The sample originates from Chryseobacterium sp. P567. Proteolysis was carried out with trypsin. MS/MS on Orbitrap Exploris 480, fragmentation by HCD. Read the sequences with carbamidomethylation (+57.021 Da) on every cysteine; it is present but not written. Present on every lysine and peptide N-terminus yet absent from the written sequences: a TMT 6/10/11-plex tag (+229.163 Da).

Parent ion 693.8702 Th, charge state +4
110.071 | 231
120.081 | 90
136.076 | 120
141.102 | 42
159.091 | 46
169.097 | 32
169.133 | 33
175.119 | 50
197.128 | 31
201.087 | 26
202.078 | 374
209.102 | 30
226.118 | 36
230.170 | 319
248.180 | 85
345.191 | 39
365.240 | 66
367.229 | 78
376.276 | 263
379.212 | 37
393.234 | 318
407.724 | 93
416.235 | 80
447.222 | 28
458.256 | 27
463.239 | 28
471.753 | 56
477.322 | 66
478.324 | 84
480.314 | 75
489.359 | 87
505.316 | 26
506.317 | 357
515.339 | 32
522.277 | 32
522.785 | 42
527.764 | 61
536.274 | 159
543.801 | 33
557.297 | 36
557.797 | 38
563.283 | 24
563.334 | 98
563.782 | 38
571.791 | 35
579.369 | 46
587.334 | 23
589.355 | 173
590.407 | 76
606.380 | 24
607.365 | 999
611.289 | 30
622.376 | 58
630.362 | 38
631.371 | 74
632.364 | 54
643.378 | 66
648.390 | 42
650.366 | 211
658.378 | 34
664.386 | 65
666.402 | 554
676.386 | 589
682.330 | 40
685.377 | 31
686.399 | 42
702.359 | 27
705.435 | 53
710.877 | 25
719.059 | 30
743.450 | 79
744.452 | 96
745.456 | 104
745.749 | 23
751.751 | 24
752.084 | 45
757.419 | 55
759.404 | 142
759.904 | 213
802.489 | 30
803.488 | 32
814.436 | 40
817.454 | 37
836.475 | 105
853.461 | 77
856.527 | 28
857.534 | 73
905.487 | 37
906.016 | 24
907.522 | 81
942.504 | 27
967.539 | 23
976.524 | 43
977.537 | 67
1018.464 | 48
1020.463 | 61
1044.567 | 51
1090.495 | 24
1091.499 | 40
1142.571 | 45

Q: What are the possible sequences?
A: HLYNGQEAIPAGFTHAMDLTK
How sure: very strong, 99%

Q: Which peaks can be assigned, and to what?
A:
| m/z | ion |
|---|---|
| 230.17 | tag ion |
| 376.28 | y_1+ |
| 110.07 | Imm-H |
| 759.90 | y_12++ iso1 |
| 536.27 | b_7++ |
| 759.40 | y_12++ |
| 136.08 | Imm-Y |
| 836.48 | y_5+ |
| 407.72 | b_5++ |
| 120.08 | Imm-F |
| 907.52 | y_6+ |
| 367.23 | b_1+ |
| 590.41 | y_3+ |
| 480.31 | b_2+ |
| 477.32 | y_2+ |
| 643.38 | b_3+ |
| 527.76 | b_7-NH3++ |
| 471.75 | b_6++ |
| 757.42 | b_4+ |
| 705.44 | y_4+ |
| 1044.57 | y_7+ |
| 1142.57 | b_8+ |
| 522.79 | y_7++ |
| 814.44 | b_5+ |
| 379.21 | b_4++ |
| 226.12 | internal PAG |
| 571.79 | b_8++ |
| 611.29 | internal PAGFTH |
| 463.24 | b_6-NH3++ |
| 942.50 | b_6+ |
| 702.36 | y_11-NH3++ |
| 710.88 | y_11++ |
| 563.28 | b_8-NH3++ |

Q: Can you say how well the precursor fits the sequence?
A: Since the calculated m/z is 693.8690, the error works out to +1.7 ppm.

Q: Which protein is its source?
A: Pyruvate dehydrogenase E1 component subunit alpha (pdhA, A0A1Z3VZI6, Chryseobacterium indologenes), residues 40 to 60; it is shared, with other genes numbering 1.

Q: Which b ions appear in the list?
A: b1, b2, b3, b4, b5, b6, b7 and b8.

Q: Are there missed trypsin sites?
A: Missed cleavages: none.